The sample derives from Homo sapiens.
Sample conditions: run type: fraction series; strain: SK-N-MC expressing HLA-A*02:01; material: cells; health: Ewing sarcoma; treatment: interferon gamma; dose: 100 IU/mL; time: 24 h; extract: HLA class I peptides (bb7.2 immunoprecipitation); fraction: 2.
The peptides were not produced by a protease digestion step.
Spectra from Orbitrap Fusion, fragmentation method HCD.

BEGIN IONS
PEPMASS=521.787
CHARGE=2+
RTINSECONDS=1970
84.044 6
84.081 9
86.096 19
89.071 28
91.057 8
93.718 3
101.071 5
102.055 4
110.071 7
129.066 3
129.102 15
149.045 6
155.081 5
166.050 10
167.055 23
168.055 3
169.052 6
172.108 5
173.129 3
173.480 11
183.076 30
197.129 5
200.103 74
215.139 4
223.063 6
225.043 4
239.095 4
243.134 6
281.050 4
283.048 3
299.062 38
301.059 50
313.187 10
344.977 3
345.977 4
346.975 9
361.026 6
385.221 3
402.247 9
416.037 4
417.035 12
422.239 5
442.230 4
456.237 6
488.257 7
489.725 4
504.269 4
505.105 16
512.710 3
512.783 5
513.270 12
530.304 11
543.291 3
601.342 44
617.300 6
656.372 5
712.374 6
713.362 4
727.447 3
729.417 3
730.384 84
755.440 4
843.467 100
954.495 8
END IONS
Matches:
1) AQIEAQNRL - 0.99
PTMs: none; Elemental formula: C43H75N15O15; Monoisotopic mass: 1041.5567 Da
Explained peaks:
402.25,y3
530.30,y4
601.34,y5
730.38,y6
843.47,y7
422.24,y7++
200.10,b2
313.19,b3
442.23,b4
513.27,b5
456.24,b8++
385.22,y3-NH3
712.37,y6-H2O
713.36,y6-NH3
954.50,y8-NH3
183.08,b2-NH3
172.11,a2
512.78,p-H2O++
215.14,internal IE-CO
243.13,internal IE
84.04,imm E-H2O
86.10,imm L/I
101.07,imm Q
102.06,imm E